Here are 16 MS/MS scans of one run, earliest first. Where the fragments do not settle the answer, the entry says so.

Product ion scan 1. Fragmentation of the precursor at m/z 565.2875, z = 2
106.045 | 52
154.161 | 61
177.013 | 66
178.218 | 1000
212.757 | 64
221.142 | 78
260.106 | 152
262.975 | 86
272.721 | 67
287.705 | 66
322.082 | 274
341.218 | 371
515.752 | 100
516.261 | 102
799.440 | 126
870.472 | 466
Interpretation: VC[+57.0215]ASEK[+114.0429]PPK
Certainty: 99%
Modifications: carbamidomethylation on C2 and a diglycine remnant of ubiquitin on K6
Mass error: +0.6 ppm
Intensity explained: 39%
Peak annotations:
- y3+, 341.218
- y6+, 799.440
- y7+, 870.472
- y8++, 515.752
- b2+, 260.106

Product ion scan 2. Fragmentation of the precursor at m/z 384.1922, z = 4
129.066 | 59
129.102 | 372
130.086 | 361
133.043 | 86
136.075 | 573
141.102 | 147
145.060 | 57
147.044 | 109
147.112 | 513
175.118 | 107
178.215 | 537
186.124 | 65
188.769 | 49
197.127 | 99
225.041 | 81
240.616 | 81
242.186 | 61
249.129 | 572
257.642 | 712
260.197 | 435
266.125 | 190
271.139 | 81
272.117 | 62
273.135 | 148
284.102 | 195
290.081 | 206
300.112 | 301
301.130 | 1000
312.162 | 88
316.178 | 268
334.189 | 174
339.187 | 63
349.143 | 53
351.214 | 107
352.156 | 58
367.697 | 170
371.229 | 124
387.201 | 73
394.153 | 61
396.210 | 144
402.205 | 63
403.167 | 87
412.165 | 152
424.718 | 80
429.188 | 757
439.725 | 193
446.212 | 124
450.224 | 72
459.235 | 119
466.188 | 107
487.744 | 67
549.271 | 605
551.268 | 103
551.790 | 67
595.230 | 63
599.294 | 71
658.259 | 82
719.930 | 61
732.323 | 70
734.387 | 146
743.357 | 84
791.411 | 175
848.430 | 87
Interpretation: YHQIGSGK[+114.0429]C[+57.0215]EIK
Certainty: 99%
Modifications: a diglycine remnant of ubiquitin on K8 and carbamidomethylation on C9
Mass error: -0.6 ppm
Intensity explained: 53%
Peak annotations:
- y1+, 147.112
- y2+, 260.197
- y4+, 549.271
- y5+, 791.411
- y5++, 396.210
- y6+, 848.430
- y6++, 424.718
- b2+, 301.130
- b3+, 429.188
- b5+, 599.294
- y1-H2O+, 129.102
- y1-NH3+, 130.086
- y2-H2O+, 242.186
- y3-H2O+, 371.229
- y5-H2O++, 387.201
- y8-H2O++, 487.744
- b3-NH3+, 412.165
- a2+, 273.135
- internal GS, 145.060
- internal HQ, 266.125
- internal C[+57.0215]E, 290.081
- internal C[+57.0215]EI, 403.167
- immonium C(cam), 133.043
- immonium Y, 136.075

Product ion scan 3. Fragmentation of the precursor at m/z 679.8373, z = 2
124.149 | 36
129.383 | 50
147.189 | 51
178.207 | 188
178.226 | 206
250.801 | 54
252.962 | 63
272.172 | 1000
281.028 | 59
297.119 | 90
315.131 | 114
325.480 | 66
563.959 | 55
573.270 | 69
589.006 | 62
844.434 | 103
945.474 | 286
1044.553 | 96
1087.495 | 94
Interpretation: [+42.0106]-ASNVTNK[+114.0429]TDPR
Certainty: 90%
Modifications: acetylation on the N-terminus and a diglycine remnant of ubiquitin on K7
Mass error: +1.1 ppm
Intensity explained: 65%
Peak annotations:
- y2+, 272.172
- y6+, 844.434
- y7+, 945.474
- y8+, 1044.553
- b3+, 315.131
- b9+, 1087.495
- b3-H2O+, 297.119

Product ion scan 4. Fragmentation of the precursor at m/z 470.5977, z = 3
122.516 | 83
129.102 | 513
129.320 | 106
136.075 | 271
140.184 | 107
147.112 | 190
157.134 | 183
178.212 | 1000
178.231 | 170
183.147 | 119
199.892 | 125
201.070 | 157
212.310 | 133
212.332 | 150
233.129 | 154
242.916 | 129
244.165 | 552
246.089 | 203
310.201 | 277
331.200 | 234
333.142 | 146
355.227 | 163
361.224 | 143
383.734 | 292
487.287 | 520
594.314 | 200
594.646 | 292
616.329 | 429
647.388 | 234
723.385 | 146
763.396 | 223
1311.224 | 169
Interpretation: KIK[+114.0429]YFEGVSPK
Certainty: 55%
Other possibilities: K[+114.0429]IKYFEGVSPK (confidence 40%)
The peaks do not settle the modification site.
Peak annotations (first sequence):
- y1+, 147.112
- y2+, 244.165
- y3+, 331.200
- y5+, 487.287
- y6+, 616.329
- y7+, 763.396
- b4+, 647.388
- y1-H2O+, 129.102
- immonium Y, 136.075

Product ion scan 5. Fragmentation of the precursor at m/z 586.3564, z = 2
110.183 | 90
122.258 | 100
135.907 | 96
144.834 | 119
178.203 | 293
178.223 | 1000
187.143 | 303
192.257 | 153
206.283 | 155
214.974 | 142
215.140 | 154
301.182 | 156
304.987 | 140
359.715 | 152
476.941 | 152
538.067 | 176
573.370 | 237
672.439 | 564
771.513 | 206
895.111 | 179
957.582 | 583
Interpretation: LTGEVVALK[+114.0429]K
Certainty: 60%
Other possibilities: LTGEVVALKK[+114.0429] (confidence 30%)
The peaks do not settle the modification site.
Peak annotations (first sequence):
- y4+, 573.370
- y5+, 672.439
- y6+, 771.513
- y8+, 957.582
- b2+, 215.140
- a2+, 187.143

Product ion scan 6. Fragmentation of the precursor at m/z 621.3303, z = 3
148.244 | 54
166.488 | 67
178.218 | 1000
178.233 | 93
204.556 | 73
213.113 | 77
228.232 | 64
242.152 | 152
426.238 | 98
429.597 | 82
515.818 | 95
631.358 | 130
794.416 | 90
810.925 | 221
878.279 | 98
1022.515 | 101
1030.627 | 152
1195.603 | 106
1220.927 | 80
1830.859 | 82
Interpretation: LQPSQLSSNLYNK[+114.0429]QK
Certainty: 85%
Modifications: a diglycine remnant of ubiquitin on K13
Mass error: -0.2 ppm
Intensity explained: 27%
Peak annotations:
- y4+, 631.358
- y5+, 794.416
- y9+, 1195.603
- y13++, 810.925
- b2+, 242.152
- b4+, 426.238

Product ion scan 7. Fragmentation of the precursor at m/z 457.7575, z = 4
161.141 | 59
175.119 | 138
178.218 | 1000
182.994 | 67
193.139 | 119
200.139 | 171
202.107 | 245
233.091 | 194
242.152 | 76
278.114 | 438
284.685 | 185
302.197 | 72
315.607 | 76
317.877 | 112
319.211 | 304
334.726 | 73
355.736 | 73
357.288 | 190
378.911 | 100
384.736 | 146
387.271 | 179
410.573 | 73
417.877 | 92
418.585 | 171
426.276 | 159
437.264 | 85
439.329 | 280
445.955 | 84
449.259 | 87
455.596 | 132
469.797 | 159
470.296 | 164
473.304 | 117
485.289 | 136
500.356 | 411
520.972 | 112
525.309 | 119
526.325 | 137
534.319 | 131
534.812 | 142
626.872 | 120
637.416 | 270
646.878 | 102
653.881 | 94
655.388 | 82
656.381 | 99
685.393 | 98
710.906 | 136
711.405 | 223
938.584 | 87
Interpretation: IADLQGK[+114.0429]TSYHLVLR
Certainty: 90%
Modifications: a diglycine remnant of ubiquitin on K7
Mass error: +0.3 ppm
Intensity explained: 16%
Peak annotations:
- y1+, 175.119
- y3+, 387.271
- y4+, 500.356
- y5+, 637.416
- y5++, 319.211

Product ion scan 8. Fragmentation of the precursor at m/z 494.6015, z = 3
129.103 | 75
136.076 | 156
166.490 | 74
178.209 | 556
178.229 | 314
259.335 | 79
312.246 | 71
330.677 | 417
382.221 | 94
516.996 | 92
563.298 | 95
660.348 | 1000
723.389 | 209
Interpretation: KLKAAYM[+15.9949]NK[+114.0429]ER
Certainty: 50%
Other possibilities: K[+114.0429]LKAAYM[+15.9949]NKER (confidence 5%)
The peaks do not settle the modification site.
Peak annotations (first sequence):
- y4+, 660.348
- y4++, 330.677
- immonium Y, 136.076

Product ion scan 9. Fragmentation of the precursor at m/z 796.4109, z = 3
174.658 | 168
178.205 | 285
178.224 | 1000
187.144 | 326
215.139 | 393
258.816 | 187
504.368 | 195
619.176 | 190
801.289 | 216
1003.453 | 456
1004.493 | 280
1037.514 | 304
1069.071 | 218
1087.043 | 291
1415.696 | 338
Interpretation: TLVSVTK[+114.0429]EGLELPEDEEEKK
Certainty: 60%
Peak annotations:
- y8+, 1003.453
- y12+, 1415.696
- y17++, 1037.514
- y18++, 1087.043
- b2+, 215.139
- a2+, 187.144

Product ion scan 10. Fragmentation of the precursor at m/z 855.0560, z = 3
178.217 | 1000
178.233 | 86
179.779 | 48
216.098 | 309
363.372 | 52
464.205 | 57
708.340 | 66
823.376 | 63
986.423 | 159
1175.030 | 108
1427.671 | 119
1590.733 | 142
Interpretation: SQIC[+57.0215]DNAALYAQK[+114.0429]YDEEFQR
Certainty: 90%
Modifications: carbamidomethylation on C4 and a diglycine remnant of ubiquitin on K13
Mass error: +0.6 ppm
Intensity explained: 39%
Peak annotations:
- y5+, 708.340
- y6+, 823.376
- y7+, 986.423
- y10+, 1427.671
- y11+, 1590.733
- b2+, 216.098

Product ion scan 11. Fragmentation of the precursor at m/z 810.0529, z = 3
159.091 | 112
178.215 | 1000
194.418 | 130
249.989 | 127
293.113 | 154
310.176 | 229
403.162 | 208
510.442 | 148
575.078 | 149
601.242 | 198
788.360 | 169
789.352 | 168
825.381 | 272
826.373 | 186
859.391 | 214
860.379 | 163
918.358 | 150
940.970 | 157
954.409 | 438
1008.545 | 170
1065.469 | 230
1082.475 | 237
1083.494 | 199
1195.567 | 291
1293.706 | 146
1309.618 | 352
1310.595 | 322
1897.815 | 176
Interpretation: QQYESVAAK[+114.0429]NLQEAEEWYK
Certainty: 90%
Modifications: a diglycine remnant of ubiquitin on K9
Mass error: +1.1 ppm
Intensity explained: 50%
Peak annotations:
- y2+, 310.176
- y6+, 825.381
- y7+, 954.409
- y8+, 1082.475
- y9+, 1195.567
- y10+, 1309.618
- y8-NH3+, 1065.469
- b3-NH3+, 403.162
- b7-H2O+, 788.360
- b7-NH3+, 789.352
- b8-H2O+, 859.391
- b8-NH3+, 860.379
- internal YE, 293.113
- immonium W, 159.091

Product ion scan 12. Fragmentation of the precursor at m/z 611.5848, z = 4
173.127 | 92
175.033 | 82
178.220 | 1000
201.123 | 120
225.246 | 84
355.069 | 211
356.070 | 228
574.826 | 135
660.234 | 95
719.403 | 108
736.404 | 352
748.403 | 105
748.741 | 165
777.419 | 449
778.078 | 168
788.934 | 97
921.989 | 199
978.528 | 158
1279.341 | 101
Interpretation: LSSSIIHEIDSILGNKPYSK[+114.0429]K
Certainty: 85%
Other possibilities: LSSSIIHEIDSILGNKPYSKK[+114.0429] (confidence 5%)
The peaks do not settle the modification site.
Modifications: a diglycine remnant of ubiquitin on K20
Mass error: -0.7 ppm
Intensity explained: 50%
Peak annotations (first sequence):
- y5+, 736.404
- y7+, 978.528
- y9++, 574.826
- y13++, 788.934
- y15++, 921.989
- y18+++, 719.403
- y19+++, 748.403
- y20+++, 777.419
- b2+, 201.123
- a2+, 173.127
- y19+++ 13C, 748.741

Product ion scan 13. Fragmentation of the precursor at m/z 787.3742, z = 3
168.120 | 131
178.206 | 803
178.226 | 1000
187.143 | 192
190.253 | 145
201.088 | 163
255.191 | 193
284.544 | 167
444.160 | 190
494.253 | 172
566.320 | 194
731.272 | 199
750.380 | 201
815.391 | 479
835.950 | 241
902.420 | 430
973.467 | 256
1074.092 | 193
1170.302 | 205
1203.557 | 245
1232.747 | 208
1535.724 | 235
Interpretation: AAEAELK[+114.0429]SLMDNASSSFEFAK
Certainty: 60%
Peak annotations:
- y4+, 494.253
- y7+, 815.391
- y8+, 902.420
- y9+, 973.467

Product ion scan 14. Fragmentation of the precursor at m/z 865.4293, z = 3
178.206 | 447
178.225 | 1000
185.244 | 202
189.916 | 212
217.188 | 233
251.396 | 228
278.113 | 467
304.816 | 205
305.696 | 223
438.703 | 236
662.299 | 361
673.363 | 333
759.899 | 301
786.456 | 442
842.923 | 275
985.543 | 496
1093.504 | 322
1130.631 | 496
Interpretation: YNLQMLEAEGSMK[+114.0429]QALGELQAR
Certainty: 60%
Peak annotations:
- y6+, 673.363
- y7+, 786.456
- y9+, 985.543
- b2+, 278.113
- y15-H2O++, 842.923

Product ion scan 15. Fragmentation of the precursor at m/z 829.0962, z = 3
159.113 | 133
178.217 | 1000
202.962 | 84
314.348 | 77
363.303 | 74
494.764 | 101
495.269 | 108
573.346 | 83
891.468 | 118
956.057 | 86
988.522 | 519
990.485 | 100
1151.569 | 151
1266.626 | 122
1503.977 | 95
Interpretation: SVTYDLSK[+114.0429]LVNYPGFNISTPR
Certainty: 60%
Peak annotations:
- y8+, 891.468
- y9+, 988.522
- y9++, 494.764
- b8-H2O+, 990.485
- a2+, 159.113
- y9++ 13C, 495.269

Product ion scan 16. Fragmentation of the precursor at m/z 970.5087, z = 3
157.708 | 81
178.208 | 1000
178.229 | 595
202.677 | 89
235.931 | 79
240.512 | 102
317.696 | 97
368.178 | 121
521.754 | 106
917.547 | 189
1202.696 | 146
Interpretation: AVSDASAGDYGSAIETLVTAISLIK[+114.0429]QSK
Certainty: 50%
Other possibilities: AVSDASAGDYGSAIETLVTAISLIKQSK[+114.0429] (confidence 10%)
The peaks do not settle the modification site.
Peak annotations (first sequence):
- y7+, 917.547
- y10+, 1202.696

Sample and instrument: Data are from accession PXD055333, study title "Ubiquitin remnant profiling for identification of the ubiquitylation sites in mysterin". The biological material was derived from Homo sapiens. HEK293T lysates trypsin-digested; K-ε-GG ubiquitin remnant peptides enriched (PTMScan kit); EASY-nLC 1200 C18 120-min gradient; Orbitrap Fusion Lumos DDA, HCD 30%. Sample conditions: strain: HEK293T; material: cells; extract: K-ε-GG ubiquitin remnant peptide enrichment. The proteins were cleaved with trypsin. Fragment spectra were generated by HCD and measured on Orbitrap Fusion Lumos.